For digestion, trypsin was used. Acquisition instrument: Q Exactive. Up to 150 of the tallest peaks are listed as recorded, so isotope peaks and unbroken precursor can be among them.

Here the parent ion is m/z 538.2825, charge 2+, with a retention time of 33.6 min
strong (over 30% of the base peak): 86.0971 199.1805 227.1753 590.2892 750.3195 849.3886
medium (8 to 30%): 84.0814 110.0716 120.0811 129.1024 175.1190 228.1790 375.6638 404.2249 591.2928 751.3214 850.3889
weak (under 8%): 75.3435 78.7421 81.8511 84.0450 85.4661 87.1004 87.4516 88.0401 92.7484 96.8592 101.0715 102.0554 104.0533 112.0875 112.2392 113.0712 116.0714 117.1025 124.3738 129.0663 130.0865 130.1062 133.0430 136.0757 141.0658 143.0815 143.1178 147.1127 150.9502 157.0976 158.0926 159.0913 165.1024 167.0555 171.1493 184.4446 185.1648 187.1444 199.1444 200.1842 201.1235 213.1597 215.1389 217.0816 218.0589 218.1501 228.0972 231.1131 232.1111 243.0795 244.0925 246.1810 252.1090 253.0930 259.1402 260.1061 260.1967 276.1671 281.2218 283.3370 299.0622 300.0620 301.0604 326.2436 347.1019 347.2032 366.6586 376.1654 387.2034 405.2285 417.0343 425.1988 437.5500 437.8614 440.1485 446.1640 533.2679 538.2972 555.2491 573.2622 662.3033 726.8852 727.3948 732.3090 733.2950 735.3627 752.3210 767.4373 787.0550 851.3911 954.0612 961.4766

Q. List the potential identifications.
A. LLVC(cam)GEGATR
Confidence: 99%

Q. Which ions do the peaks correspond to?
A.
| m/z | ion |
|---|---|
| 84.0450 | immonium E-H2O |
| 86.0971 | immonium L/I |
| 87.1004 | immonium L/I M+1 |
| 101.0715 | int GA-CO |
| 102.0554 | immonium E |
| 112.0875 | immonium R-NH3 |
| 129.0663 | int GA |
| 133.0430 | immonium C(cam) |
| 158.0926 | y1-NH3 |
| 175.1190 | y1 |
| 185.1648 | int LV-CO |
| 199.1805 | a2 |
| 200.1842 | a2 M+1 |
| 213.1597 | int LV |
| 218.0589 | int C(cam)G |
| 227.1753 | b2 |
| 228.1790 | b2 M+1 |
| 232.1111 | int VC(cam)-CO |
| 244.0925 | int GEG |
| 259.1402 | y2-NH3 |
| 260.1061 | int VC(cam) |
| 276.1671 | y2 |
| 326.2436 | b3 |
| 347.1019 | int C(cam)GE |
| 347.2032 | y3 |
| 366.6586 | y7-H2O²⁺ |
| 375.6638 | y7²⁺ |
| 376.1654 | y7²⁺ M+1 |
| 404.2249 | y4 |
| 405.2285 | y4 M+1 |
| 425.1988 | y8²⁺ |
| 533.2679 | y5 |
| 573.2622 | y6-NH3 |
| 590.2892 | y6 |
| 591.2928 | y6 M+1 |
| 732.3090 | y7-H2O |
| 733.2950 | y7-NH3 |
| 750.3195 | y7 |
| 751.3214 | y7 M+1 |
| 752.3210 | y7 M+2 |
| 849.3886 | y8 |
| 850.3889 | y8 M+1 |
| 851.3911 | y8 M+2 |

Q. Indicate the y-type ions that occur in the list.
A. y1, y2, y3, y4, y5, y6, y7 and y8.

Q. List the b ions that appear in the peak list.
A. b2 and b3.

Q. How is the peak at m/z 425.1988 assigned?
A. m/z 425.1988 = y8²⁺; the last 8 residues (VCGEGATR), charge 2+.

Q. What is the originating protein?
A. alanine transaminase (gpt, A0A8C4HGV0), residues 248 to 257.